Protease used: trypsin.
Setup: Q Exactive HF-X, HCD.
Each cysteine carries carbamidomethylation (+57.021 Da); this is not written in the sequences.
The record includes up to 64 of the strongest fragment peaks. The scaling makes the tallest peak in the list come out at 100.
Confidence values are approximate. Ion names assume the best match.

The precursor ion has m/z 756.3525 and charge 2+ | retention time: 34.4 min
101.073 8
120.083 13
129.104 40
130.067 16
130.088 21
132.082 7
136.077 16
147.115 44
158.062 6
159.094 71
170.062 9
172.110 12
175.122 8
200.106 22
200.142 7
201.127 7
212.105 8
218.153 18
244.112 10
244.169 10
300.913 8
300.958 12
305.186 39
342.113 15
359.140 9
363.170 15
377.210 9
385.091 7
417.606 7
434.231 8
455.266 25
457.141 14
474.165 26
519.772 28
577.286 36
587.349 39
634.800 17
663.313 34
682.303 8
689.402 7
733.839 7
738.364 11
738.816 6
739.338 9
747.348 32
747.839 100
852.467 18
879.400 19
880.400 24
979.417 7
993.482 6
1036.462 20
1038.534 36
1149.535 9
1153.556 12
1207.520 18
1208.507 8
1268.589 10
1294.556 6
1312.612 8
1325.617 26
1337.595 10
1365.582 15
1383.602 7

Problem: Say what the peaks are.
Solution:
147.115,y1 +K
218.153,y2 +A
305.186,y3 +S
434.231,y4 +E
689.402,y6 +RV
852.467,y7 +Y
1038.534,y9 +GE
519.772,y9++
1153.556,y10 +D
577.286,y10++
1268.589,y11 +D
634.800,y11++
1325.617,y12 +G
663.313,y12++
244.112,b2 +WG
359.140,b3 +D
474.165,b4 +D
1207.520,b10
1294.556,b11 +S
1365.582,b12 +A
129.104,y1-H2O
130.088,y1-NH3
200.142,y2-H2O
201.127,y2-NH3
1337.595,a12
747.348,parent-H2O++
747.839,parent-NH3++
136.077,imm Y
159.094,imm W

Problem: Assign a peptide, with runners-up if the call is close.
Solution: WGDDGEYRVESAK (high)

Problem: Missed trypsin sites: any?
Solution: After R8; 1 in total.

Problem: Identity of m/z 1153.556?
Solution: m/z: 1153.556 | Ion: y10 | Description: the last 10 residues (DGEYRVESAK), charge 1+

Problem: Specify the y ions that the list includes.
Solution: y1, y2, y3, y4, y6, y7, y9, y10, y11 and y12.